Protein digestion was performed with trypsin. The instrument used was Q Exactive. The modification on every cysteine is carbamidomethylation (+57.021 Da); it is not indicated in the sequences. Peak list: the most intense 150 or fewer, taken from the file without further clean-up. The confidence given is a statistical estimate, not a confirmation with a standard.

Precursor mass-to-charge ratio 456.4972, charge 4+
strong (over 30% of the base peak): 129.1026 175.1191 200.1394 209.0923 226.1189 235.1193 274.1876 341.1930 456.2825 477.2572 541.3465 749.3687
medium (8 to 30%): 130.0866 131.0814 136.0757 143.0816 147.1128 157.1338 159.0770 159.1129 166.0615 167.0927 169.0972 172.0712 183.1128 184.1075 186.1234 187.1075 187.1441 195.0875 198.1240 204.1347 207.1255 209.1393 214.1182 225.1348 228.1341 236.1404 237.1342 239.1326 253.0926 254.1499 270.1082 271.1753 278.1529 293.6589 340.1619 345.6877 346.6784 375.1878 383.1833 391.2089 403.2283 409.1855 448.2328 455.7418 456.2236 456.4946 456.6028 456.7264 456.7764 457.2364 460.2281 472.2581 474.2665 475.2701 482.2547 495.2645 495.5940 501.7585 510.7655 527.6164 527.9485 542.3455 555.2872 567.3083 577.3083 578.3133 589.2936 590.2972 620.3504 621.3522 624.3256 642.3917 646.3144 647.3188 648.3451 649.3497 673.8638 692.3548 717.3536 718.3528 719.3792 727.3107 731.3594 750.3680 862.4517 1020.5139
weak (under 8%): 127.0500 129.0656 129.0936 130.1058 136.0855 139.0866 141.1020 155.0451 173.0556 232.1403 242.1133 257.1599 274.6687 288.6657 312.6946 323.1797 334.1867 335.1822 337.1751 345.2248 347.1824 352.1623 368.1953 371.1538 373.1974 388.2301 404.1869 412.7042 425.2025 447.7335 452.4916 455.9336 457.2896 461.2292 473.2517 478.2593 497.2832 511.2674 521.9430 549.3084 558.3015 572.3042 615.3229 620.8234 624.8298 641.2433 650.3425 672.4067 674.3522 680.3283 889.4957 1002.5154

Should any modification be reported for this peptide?
Modifications to report: none.

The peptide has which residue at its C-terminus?
K, that is, lysine.

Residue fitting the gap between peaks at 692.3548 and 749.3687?
It works out to 57.0139, which fits glycine (G) (residue mass 57.0215).

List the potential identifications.
NKPHVNIGTIGHVDHGK (very high)

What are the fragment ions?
{"129.1026": "y1-H2O", "130.0866": "y1-NH3", "130.1058": "y1-H2O isotope", "147.1128": "y1", "186.1234": "y2-H2O", "187.1075": "y2-NH3", "204.1347": "y2", "225.1348": "b2-H2O", "226.1189": "b2-NH3", "239.1326": "b4++", "288.6657": "b5++", "334.1867": "internal-PHV", "337.1751": "b6-NH3++", "341.1930": "y3", "345.6877": "b6++", "346.6784": "y6++", "347.1824": "y6++ isotope", "352.1623": "internal-HVD", "375.1878": "y7++", "409.1855": "internal-GHVD", "448.2328": "internal-PHVN", "456.4946": "p++++", "460.2281": "b4-NH3", "461.2292": "b4-NH3 isotope", "472.2581": "b9-H2O++", "473.2517": "y9-H2O++", "477.2572": "b4", "478.2593": "b4 isotope", "482.2547": "y9++", "495.2645": "y14+++", "495.5940": "y14+++ isotope", "501.7585": "y10-H2O++", "510.7655": "y10++", "511.2674": "y10++ isotope", "527.6164": "y15+++", "527.9485": "y15+++ isotope", "555.2872": "y5", "558.3015": "y11-H2O++", "567.3083": "y11++", "615.3229": "y12-H2O++", "624.3256": "y12++", "624.8298": "y12++ isotope", "673.8638": "y13++", "692.3548": "y6", "731.3594": "y7-H2O", "749.3687": "y7", "750.3680": "y7 isotope", "862.4517": "y8", "1002.5154": "y10-H2O", "1020.5139": "y10"}

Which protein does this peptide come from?
Elongation factor Tu 2 (tuf2, Q1D776), residues 9 to 25 (not unique: other genes encoding it, 1).